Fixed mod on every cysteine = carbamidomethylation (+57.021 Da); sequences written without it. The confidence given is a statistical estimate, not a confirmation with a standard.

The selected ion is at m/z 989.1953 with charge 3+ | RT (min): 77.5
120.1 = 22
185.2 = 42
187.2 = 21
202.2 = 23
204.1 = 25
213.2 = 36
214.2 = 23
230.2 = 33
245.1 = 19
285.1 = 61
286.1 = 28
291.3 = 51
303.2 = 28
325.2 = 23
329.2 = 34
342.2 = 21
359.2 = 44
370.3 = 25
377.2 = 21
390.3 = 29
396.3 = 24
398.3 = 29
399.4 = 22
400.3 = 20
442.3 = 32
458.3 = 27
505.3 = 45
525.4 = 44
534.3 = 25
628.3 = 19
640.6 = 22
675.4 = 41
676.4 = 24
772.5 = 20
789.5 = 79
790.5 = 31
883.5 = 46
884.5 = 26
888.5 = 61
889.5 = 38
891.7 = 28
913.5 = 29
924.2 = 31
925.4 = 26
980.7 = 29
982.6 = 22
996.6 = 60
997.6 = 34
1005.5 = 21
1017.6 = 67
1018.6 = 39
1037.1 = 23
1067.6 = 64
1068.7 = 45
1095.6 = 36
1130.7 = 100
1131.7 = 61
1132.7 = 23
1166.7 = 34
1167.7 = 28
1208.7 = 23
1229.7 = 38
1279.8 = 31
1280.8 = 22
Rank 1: LVPGGLAESTGLLAVNDEVLEVNGIDVSGK - firm
Modified residues: none
Chemical formula: C129H217N33O46
Theoretical neutral mass: 2964.5655 Da
Explained intensity: 47%
Bonds covered: 15 of 29
Source protein: Uncharacterized protein (A0A913WU33)
Location: 200-229
Measured neutral mass: 2964.564 Da
Order not shown by the fragments: L1-V2, P3-G11, V15-E18, G24-I25, G29-K30
Fragment ions: {"1130.7": "y11", "789.5": "y8", "1017.6": "y10", "888.5": "y9", "1131.7": "y11 isotope", "291.3": "y3", "505.3": "y5", "185.2": "a2", "675.4": "y7", "1018.6": "y10 isotope", "889.5": "y9 isotope", "1229.7": "y12", "213.2": "b2", "1095.6": "b12", "790.5": "y8 isotope", "1279.8": "b14", "390.3": "y4", "204.1": "y2", "396.3": "a5", "676.4": "y7 isotope", "1208.7": "b13", "1280.8": "b14 isotope", "982.6": "b11", "640.6": "b14 2+", "187.2": "y2-NH3", "772.5": "y8-NH3"}

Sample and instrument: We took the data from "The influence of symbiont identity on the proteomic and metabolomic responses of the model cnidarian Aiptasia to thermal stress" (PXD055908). The sample was prepared from Exaiptasia diaphana. Sample details: material: host tissue fraction (symbionts removed). Protein digestion was performed with trypsin. Precursors were fragmented using HCD; instrument: Orbitrap Fusion Lumos. The fragment scans are low resolution (about ±0.5 m/z).